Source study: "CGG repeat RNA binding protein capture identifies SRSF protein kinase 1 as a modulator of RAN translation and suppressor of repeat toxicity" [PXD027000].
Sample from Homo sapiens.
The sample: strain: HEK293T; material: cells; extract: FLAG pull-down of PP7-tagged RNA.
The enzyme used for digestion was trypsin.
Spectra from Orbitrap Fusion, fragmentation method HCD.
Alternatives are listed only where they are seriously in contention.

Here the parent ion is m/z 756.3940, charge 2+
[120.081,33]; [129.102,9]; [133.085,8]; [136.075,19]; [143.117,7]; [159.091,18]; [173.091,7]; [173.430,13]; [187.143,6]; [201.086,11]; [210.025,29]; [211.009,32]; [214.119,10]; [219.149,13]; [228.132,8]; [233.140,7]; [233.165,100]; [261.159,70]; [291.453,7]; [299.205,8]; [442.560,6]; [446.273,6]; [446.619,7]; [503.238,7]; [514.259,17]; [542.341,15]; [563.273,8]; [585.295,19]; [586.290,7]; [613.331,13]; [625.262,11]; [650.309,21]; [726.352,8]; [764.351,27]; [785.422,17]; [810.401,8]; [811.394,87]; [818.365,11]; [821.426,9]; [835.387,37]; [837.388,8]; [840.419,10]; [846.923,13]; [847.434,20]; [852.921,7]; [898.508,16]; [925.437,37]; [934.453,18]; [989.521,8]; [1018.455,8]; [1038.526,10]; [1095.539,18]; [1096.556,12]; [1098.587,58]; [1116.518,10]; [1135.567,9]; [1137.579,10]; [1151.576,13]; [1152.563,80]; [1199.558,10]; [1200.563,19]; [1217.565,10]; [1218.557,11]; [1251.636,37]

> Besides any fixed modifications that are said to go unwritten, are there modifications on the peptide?
Yes, namely a heavy SILAC label on K14.

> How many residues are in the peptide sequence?
The peptide is 14 residues long.

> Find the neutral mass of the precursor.
Computed: 1510.773 Da. Method: (m/z − 1.00728) × 2.

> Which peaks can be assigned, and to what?
514.259 -> y4 | 585.295 -> y5 +A | 811.394 -> y7 +PE | 925.437 -> y8 +N | 1038.526 -> y9 +L | 1095.539 -> y10 +G | 1152.563 -> y11 +G | 1251.636 -> y12 +V | 261.159 -> b2 +IF | 233.165 -> a2 | 173.091 -> internal-AT | 201.086 -> internal-EA | 214.119 -> internal-VGG | 228.132 -> internal-LN | 120.081 -> Imm-F

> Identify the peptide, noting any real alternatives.
IFVGGLNPEATEEK(+8.01), 99%